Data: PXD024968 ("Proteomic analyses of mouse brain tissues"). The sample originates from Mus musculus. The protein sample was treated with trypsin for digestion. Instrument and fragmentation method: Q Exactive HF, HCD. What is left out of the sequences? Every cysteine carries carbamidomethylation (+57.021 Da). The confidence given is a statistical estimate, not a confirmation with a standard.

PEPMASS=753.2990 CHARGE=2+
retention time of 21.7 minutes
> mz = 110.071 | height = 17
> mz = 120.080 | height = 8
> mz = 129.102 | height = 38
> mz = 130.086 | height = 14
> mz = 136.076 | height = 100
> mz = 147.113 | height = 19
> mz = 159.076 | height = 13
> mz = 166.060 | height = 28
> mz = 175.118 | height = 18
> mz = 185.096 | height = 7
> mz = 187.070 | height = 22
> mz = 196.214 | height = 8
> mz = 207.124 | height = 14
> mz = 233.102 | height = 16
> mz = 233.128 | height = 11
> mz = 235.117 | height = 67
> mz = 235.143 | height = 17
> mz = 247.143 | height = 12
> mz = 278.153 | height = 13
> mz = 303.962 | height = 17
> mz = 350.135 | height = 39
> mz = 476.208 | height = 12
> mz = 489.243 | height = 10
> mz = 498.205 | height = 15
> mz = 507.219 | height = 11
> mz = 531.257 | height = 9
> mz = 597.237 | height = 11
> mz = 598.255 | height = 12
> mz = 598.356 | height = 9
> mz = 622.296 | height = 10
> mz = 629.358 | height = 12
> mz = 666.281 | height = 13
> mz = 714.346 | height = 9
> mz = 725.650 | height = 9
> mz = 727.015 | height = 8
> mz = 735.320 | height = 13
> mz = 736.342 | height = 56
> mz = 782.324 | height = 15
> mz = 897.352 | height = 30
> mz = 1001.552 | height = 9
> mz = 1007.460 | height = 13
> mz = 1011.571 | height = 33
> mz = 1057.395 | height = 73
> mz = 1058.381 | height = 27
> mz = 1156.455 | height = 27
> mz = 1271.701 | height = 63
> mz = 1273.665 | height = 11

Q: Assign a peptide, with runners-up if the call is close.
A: GEYVCDCGTDTTK
P(correct): 0.99
Could also be: nothing close

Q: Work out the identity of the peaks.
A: 136.08 [imm(Y)]; 1057.40 [y9]; 350.14 [b3]; 129.10 [y1-H2O]; 897.35 [y8]; 1156.46 [y10]; 187.07 [b2]; 147.11 [y1]; 782.32 [y7]; 130.09 [y1-NH3]; 159.08 [a2]; 622.30 [y6]